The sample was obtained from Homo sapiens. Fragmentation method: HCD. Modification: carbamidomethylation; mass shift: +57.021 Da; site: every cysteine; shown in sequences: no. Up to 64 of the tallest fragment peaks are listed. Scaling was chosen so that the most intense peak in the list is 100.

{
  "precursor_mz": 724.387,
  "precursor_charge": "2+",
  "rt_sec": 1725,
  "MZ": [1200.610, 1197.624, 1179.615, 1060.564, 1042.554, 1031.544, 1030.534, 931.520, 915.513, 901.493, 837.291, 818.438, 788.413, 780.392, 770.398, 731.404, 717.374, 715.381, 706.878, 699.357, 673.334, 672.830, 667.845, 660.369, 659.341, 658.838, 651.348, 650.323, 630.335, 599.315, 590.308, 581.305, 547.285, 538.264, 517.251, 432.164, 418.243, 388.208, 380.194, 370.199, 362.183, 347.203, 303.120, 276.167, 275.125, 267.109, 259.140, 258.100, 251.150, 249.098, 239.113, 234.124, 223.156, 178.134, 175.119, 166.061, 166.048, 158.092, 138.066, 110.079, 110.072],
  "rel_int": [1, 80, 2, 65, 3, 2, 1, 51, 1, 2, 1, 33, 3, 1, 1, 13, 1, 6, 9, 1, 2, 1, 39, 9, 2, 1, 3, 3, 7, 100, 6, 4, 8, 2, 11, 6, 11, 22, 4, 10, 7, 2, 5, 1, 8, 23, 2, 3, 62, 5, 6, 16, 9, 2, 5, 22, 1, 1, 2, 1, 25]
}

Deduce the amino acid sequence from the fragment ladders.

The precursor ion at m/z 724.387 carries charge 2+, so its neutral mass is 1446.759 Da.

The y series goes from the C-terminus, and its starting value is water plus a proton (19.018):
y1 175.119: +156.101 = R
y2 276.167: +101.048 = T
y3 347.203: +71.036 = A
y4 418.243: +71.040 = A
y5 547.285: +129.042 = E
y6 660.369: +113.084 = L/I
y7 731.404: +71.035 = A
y8 818.438: +87.034 = S
y9 931.520: +113.082 = L/I
y10 1060.564: +129.044 = E
y11 1197.624: +137.060 = H
From the last y ion to the intact peptide (MH+): 250.14 = a mass that would fit H + L/I

From a start of one proton (1.007), the b ions read from the N-terminal end:
b2 251.150: +250.143 = a mass that would fit H + L/I
b3 388.208: +137.058 = H
b4 517.251: +129.043 = E
b5 630.335: +113.084 = L/I
b6 717.374: +87.039 = S
b7 788.413: +71.039 = A
b8 901.493: +113.080 = L/I
b9 1030.534: +129.041 = E

Reading, N- to C-terminus: (250.143 Da)HELSALEAATR (unresolved stretches are given as masses). Leu and Ile weigh the same, so both are written L.

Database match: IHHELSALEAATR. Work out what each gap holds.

250.143 Da is IH, whose residues add up to 250.143.
The peptide's calculated mass is 1446.758 Da.

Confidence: 99%
Assigned peaks: 175.12 [y1 +R] | 276.17 [y2 +T] | 347.20 [y3 +A] | 418.24 [y4 +A] | 547.29 [y5 +E] | 660.37 [y6 +L] | 731.40 [y7 +A] | 818.44 [y8 +S] | 931.52 [y9 +L] | 1060.56 [y10 +E] | 1197.62 [y11 +H] | 599.32 [y11 2+] | 667.85 [y12 2+ +H] | 251.15 [b2 +IH] | 388.21 [b3 +H] | 517.25 [b4 +E] | 630.34 [b5 +L] | 717.37 [b6 +S] | 788.41 [b7 +A] | 901.49 [b8 +L] | 1030.53 [b9 +E] | 158.09 [y1-NH3] | 259.14 [y2-NH3] | 1042.55 [y10-H2O] | 1179.62 [y11-H2O] | 590.31 [y11-H2O 2+] | 658.84 [y12-H2O 2+] | 370.20 [b3-H2O] | 699.36 [b6-H2O] | 770.40 [b7-H2O] | 223.16 [a2] | 715.38 [parent-H2O 2+] | 239.11 [internal HE-CO] | 249.10 [internal HE-H2O] | 267.11 [internal HE] | 275.13 [internal HH] | 362.18 [internal HEL-H2O] | 380.19 [internal HEL] | 110.07 [Imm-H] | 659.34 [y12-H2O 2+ isotope] | 1031.54 [b9 isotope]